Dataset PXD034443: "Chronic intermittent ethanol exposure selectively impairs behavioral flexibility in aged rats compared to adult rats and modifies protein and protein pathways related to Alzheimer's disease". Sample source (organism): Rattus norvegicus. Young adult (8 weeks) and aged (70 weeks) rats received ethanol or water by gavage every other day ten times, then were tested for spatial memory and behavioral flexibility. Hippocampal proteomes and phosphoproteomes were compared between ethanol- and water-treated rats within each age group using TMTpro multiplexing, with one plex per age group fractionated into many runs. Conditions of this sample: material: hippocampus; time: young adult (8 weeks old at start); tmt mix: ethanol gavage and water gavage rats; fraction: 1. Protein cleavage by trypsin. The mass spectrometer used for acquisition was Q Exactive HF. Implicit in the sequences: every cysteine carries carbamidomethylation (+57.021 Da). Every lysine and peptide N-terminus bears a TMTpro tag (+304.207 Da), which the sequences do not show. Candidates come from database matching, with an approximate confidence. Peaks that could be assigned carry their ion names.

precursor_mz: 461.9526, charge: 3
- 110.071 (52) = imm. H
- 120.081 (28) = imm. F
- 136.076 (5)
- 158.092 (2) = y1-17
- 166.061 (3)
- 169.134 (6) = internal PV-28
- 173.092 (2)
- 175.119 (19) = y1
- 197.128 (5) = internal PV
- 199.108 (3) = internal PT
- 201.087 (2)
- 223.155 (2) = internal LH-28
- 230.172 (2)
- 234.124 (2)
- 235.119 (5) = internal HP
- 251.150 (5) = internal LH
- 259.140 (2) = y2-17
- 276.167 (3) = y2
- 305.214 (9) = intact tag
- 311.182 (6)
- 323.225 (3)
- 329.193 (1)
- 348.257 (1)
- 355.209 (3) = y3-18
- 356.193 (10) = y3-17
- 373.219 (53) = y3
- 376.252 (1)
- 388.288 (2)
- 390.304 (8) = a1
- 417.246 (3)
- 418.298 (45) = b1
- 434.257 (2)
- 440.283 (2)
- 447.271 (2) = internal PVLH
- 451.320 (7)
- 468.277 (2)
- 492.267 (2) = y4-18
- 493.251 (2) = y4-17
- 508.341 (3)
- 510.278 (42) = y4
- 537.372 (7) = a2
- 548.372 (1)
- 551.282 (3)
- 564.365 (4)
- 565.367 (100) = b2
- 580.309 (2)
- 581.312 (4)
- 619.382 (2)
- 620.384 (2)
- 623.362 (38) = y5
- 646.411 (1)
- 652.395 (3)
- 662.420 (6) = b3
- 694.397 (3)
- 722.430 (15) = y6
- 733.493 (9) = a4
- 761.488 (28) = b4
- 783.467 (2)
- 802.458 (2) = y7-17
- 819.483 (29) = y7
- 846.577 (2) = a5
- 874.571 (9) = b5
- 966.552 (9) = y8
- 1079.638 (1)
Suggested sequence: LFPVLHPTR
Confidence in the match: secure, 99%
PTMs: only the fixed ones
Formula: C60[13C]7H107N15[15N]2O14
Theoretical neutral mass: 1382.8359 Da
Bonds covered: 8 of 8
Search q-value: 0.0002
Species: Rattus norvegicus
Neutral mass: 1382.836 Da